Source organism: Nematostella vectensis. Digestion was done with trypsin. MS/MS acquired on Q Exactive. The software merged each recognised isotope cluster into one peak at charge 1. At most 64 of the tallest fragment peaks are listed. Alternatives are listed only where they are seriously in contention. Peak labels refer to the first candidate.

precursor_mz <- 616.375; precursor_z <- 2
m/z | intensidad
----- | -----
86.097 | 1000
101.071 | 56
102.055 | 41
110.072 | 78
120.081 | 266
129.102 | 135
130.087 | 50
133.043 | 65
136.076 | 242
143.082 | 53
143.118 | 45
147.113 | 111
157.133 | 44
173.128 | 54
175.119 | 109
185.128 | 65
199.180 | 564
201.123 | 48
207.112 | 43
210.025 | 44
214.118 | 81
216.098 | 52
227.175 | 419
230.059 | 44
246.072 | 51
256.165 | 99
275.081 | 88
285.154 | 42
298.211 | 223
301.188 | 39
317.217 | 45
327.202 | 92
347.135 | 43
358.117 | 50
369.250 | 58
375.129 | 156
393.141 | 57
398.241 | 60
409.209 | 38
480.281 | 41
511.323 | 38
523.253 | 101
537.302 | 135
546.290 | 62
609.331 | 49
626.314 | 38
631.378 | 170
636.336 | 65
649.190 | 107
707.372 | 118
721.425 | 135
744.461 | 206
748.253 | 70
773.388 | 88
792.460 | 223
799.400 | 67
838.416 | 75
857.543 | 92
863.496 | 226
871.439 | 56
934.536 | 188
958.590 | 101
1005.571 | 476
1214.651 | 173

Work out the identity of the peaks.
y1 +K at 147.113; y3 +GI at 317.217; y4 +Y at 480.281; y5 +G at 537.302; y7 +LA at 721.425; y8 +A at 792.460; y9 +A at 863.496; y10 +A at 934.536; y11 +A at 1005.571; b2 +LL at 227.175; b3 +A at 298.211; b4 +A at 369.250; b6 +AA at 511.323; y1-18 at 129.102; y1-17 at 130.087; a2 at 199.180; AA internal at 143.082; LA-28 internal at 157.133; LA internal at 185.128; AAA internal at 214.118; LAA internal at 256.165; AAAA internal at 285.154; LAAA internal at 327.202; immonium L/I at 86.097; immonium Y at 136.076

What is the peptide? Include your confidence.
LLAAAALAGYGIK (99%)